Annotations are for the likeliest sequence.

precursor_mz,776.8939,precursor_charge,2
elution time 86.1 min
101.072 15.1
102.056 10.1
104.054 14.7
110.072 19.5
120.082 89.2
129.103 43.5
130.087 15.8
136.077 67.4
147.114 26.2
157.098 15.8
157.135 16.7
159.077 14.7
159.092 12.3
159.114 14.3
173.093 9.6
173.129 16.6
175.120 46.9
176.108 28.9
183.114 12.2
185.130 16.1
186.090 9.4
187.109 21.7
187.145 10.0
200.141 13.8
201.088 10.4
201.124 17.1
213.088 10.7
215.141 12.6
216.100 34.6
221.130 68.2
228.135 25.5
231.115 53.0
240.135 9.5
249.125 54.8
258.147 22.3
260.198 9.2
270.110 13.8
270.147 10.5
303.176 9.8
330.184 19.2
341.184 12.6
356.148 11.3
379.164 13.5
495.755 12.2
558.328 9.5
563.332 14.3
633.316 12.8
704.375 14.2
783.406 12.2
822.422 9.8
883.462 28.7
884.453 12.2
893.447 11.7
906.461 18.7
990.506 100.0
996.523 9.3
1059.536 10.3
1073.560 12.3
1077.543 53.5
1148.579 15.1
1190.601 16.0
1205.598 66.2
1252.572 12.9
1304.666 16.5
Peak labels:
101.07 → immonium Q
120.08 → immonium F
129.10 → VG-28 internal
157.10 → VG internal
159.08 → AS internal
173.13 → TV-28 internal
175.12 → y_1
183.11 → TV-18 internal
201.12 → TV internal
213.09 → PD internal
216.10 → SQ internal
221.13 → a_2
228.14 → VGA internal
231.12 → b_2-18
240.14 → TVG-18 internal
249.13 → b_2
258.15 → TVG internal
303.18 → y_2
330.18 → b_3-18
495.76 → y_8^2
563.33 → y_4
893.45 → y_7
990.51 → y_8
1059.54 → y_9-18
1077.54 → y_9
1148.58 → y_10
1205.60 → y_11
1304.67 → y_12
Leading candidate: FTVGASPDSQFLQR (prob. 99%)
Calculated mass: 1551.7682 Da
Error: +3.3 ppm
Cleavages seen: 9 of 13
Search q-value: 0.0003
From protein: Sorting nexin MVP1 (FOB64_003455, A0A8H6F2N8)
Organism: Candida albicans
Residues the ladder does not order: F1-T2, D8-Q10, F11-L12

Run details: Species sampled: Candida albicans. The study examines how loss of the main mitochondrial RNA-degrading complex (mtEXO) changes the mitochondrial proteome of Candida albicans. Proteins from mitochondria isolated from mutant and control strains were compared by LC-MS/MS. Recorded for this sample: material: isolated mitochondria; extract: FASP trypsin digest. Digestion of the proteins employed trypsin. For these measurements the instrument was LTQ Orbitrap Elite and fragmentation was done by HCD.